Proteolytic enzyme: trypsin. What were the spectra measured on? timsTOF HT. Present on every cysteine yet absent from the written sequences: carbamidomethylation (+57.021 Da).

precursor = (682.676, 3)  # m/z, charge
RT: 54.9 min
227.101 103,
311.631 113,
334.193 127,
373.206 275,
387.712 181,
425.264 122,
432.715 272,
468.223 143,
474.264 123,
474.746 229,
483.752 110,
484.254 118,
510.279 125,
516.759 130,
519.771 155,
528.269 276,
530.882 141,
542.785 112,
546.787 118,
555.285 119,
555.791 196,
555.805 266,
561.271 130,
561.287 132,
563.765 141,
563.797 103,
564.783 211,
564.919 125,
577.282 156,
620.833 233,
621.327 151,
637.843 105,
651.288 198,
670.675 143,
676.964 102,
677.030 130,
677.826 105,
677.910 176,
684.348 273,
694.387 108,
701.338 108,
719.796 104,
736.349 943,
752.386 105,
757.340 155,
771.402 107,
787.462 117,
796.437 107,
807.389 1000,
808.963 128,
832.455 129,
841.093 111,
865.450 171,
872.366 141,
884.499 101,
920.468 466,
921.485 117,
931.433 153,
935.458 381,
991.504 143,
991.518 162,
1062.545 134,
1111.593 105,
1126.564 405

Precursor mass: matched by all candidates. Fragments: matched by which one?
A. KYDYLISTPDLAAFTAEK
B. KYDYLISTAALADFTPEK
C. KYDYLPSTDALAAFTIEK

Candidate B. Match counts for b and y ions: 2 for A, 12 for B and 0 for C.

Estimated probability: 90%
Peak annotations: 373.206 y3; 474.264 y4; 483.752 b8-H2O²⁺; 484.254 b8-H2O²⁺+i; 519.771 b9-NH3²⁺; 528.269 b9²⁺; 555.285 b10-NH3²⁺; 563.797 b10²⁺; 621.327 y5; 736.349 y6; 796.437 b6; 807.389 y7; 865.450 b7-H2O; 920.468 y8; 991.504 y9; 1062.545 y10; 1126.564 b10